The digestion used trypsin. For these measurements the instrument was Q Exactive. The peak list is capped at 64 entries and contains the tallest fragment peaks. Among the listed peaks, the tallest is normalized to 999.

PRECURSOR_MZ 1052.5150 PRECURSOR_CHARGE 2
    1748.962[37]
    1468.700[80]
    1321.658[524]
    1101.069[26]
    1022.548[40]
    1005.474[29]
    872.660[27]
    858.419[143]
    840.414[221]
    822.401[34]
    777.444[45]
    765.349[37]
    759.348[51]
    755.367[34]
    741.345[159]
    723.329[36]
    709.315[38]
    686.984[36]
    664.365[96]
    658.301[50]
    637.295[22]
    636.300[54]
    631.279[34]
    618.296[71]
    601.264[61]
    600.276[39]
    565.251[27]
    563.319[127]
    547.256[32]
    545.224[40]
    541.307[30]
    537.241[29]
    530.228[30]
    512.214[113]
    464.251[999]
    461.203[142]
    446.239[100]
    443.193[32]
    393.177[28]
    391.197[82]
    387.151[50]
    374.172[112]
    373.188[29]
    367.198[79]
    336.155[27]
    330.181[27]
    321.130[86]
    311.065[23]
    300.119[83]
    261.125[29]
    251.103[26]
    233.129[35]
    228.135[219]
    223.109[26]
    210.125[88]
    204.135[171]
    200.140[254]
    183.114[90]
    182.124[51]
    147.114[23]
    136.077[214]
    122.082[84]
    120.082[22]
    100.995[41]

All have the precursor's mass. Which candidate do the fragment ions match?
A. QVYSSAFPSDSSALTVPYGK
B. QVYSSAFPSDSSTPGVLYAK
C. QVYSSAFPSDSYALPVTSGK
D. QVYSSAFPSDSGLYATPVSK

A: QVYSSAFPSDSSALTVPYGK. b and y ions with a match: 13 for A, 7 for B, 8 for C and 7 for D.

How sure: near certain, 99%
Identified fragments: 147.114: y(1) | 204.135: y(2) | 367.198: y(3) | 464.251: y(4) | 563.319: y(5) | 664.365: y(6) | 777.444: y(7) | 1022.548: y(10) | 1321.658: y(13) | 228.135: b(2) | 391.197: b(3) | 565.251: b(5) | 636.300: b(6) | 446.239: y(4)-H2O | 210.125: b(2)-H2O | 373.188: b(3)-H2O | 374.172: b(3)-NH3 | 461.203: b(4)-NH3 | 547.256: b(5)-H2O | 618.296: b(6)-H2O | 765.349: b(7)-H2O | 200.140: a(2) | 223.109: int YS-CO | 233.129: int PY-CO | 251.103: int YS | 261.125: int PY | 300.119: int PSD | 387.151: int PSDS | 393.177: int SSAF | 545.224: int PSDSSA | 120.082: Imm-F | 136.077: Imm-Y